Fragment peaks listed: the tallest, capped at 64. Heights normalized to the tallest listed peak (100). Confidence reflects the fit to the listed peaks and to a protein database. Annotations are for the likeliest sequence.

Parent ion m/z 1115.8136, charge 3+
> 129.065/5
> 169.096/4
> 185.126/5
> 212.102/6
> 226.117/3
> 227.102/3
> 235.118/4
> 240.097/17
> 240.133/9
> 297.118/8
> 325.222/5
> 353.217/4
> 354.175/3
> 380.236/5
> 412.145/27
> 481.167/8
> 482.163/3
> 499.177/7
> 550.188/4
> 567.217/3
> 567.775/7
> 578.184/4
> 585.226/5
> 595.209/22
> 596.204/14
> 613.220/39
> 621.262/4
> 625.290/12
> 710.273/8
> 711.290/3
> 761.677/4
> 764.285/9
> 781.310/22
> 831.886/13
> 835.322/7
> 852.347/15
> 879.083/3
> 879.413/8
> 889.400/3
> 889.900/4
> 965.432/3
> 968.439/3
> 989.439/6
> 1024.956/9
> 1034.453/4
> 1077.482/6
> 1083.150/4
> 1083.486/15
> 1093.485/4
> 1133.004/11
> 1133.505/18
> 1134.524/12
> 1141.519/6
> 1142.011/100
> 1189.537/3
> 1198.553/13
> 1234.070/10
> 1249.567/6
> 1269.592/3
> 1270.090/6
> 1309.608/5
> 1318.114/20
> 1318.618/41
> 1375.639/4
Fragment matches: 185.126 = y1 +R(+10.01); 968.439 = y7; 567.775 = y8^2+ +R(+10.01); 1249.567 = y9 +D; 625.290 = y9^2+; 831.886 = y13^2+; 889.400 = y14^2+ +D; 989.439 = y16^2+ +AE; 1024.956 = y17^2+ +A; 1093.485 = y18^2+ +H; 1142.011 = y19^2+ +P; 1198.553 = y20^2+ +I; 1234.070 = y21^2+ +A; 1269.592 = y22^2+ +A; 1318.114 = y23^2+ +P; 1133.004 = y19-H2O^2+; 1133.505 = y19-NH3^2+; 1309.608 = y23-NH3^2+; 240.097 = b2-H3PO4; 297.118 = b3-H3PO4; 412.145 = b4-H3PO4; 499.177 = b5-H3PO4; 613.220 = b6-H3PO4; 710.273 = b7-H3PO4; 781.310 = b8-H3PO4; 852.347 = b9-H3PO4; 965.432 = b10-H3PO4; 1083.150 = precursor-H3PO4^3+; 169.096 = internal PA; 212.102 = internal NP; 235.118 = internal PH; 240.133 = internal PAA; 353.217 = internal PAAI; 354.175 = internal NPAA; 621.262 = internal PHAAED; 889.900 = y14^2+ M+1; 1270.090 = y22^2+ M+1; 1318.618 = y23^2+ M+1
Sequence: (+42.01)-S(+79.97)QGDSNPAAIPHAAEDIQGDDR(+10.01)WMSQHNR(+10.01), probability 0.95
PTMs: acetylation on the N-terminus, phosphorylation on S1, a heavy SILAC label on R22 and a heavy SILAC label on R29; Cleavages seen: 14 of 28; Source protein: Platelet-activating factor acetylhydrolase IB subunit alpha2 (PAFAH1B2, P68402); Species: Homo sapiens

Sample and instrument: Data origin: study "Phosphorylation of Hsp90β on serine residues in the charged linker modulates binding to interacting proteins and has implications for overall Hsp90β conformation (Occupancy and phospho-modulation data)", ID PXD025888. This one is from Homo sapiens. Data acquired on Orbitrap Fusion.